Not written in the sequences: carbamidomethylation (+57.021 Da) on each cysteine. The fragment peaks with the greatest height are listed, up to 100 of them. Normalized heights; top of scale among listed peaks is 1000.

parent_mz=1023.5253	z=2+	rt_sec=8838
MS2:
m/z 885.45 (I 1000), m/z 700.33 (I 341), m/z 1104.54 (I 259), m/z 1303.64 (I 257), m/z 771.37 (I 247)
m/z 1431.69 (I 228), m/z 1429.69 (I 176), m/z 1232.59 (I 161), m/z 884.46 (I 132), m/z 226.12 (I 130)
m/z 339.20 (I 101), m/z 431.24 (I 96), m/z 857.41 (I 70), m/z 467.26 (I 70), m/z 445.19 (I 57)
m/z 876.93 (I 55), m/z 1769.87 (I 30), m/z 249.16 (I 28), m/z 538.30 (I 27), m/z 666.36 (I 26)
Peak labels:
700.33	y6
771.37	y7 +A
884.46	y8 +L
1104.54	y10 +GY
1232.59	y11 +Q
1303.64	y12 +A
1431.69	y13 +Q
1769.87	y17
885.45	y17(2+)
876.93	y17-17(2+)
249.16	a2
226.12	internal-PGA
339.20	internal-PGAL
467.26	internal-PGALQ
538.30	internal-PGALQA
Proposed peptide: IYPGALQAQGYLAGPDQQR
Probability: 99%
Calculated mass: 2045.0330 Da; Mass error: +1.5 ppm; Bonds covered: 8 of 18; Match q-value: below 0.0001; From protein: Muramoyltetrapeptide carboxypeptidase (PP_4799, Q88DM6); Protein positions: 50-68; Precursor neutral mass: 2045.036 Da; Stretches of unproven order: I1-Y2, P3-L6, G10-Y11, G14-R19

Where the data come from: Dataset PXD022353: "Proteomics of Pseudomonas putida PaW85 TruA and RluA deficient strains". Species sampled: Pseudomonas putida KT2440. Peptides were generated by digestion with trypsin. What were the spectra measured on? LTQ Orbitrap XL.